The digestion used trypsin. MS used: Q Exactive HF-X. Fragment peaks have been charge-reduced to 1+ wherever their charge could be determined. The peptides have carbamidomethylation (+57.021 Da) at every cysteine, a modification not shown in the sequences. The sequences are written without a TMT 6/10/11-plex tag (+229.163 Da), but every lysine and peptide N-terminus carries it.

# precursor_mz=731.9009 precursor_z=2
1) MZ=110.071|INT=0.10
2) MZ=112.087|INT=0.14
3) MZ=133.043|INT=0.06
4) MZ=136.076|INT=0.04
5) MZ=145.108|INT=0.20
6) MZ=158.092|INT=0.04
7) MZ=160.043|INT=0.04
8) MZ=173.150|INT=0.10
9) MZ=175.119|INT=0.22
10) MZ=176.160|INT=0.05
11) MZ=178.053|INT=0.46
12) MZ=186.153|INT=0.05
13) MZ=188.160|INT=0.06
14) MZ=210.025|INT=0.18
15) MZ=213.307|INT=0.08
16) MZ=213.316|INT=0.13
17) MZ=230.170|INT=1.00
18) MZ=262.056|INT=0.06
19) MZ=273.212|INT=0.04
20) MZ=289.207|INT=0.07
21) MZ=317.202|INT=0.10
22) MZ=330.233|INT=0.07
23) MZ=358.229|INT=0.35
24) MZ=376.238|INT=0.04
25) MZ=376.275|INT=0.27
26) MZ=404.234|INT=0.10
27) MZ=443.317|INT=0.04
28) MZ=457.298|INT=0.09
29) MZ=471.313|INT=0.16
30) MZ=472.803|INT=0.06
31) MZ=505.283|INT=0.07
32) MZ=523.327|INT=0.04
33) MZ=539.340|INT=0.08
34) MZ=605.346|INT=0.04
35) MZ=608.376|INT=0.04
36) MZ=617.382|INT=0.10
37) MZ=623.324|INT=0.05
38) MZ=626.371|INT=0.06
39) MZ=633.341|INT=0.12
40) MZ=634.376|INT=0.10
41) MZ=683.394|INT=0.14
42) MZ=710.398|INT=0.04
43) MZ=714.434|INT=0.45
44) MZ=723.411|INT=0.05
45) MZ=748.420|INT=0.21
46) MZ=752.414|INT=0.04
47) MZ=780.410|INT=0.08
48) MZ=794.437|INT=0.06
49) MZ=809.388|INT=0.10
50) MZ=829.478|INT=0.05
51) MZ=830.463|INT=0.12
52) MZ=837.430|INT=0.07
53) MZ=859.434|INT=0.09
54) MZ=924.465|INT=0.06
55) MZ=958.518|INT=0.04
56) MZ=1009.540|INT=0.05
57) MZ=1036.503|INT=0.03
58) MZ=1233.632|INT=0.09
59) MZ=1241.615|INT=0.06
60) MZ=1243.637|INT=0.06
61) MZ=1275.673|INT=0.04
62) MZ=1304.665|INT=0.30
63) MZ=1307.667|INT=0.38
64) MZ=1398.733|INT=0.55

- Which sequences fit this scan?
  SSTQFGSYK - 0.99

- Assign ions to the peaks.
  cleaved tag = 230.170, y(1)+ = 376.275, y(4)+ = 683.394, y(5)+ = 830.463, b(4)+ = 633.341, b(1)+ = 317.202, b(2)+ = 404.234, b(5)+ = 780.410, y(2)+ = 539.340, b(6)+ = 837.430, b(3)+ = 505.283, a(1)+ = 289.207, b(7)+ = 924.465, y(3)+ = 626.371, a(5)+ = 752.414, a(4)+ = 605.346, imm. Y = 136.076, a(2)+ = 376.238, y(6)+ = 958.518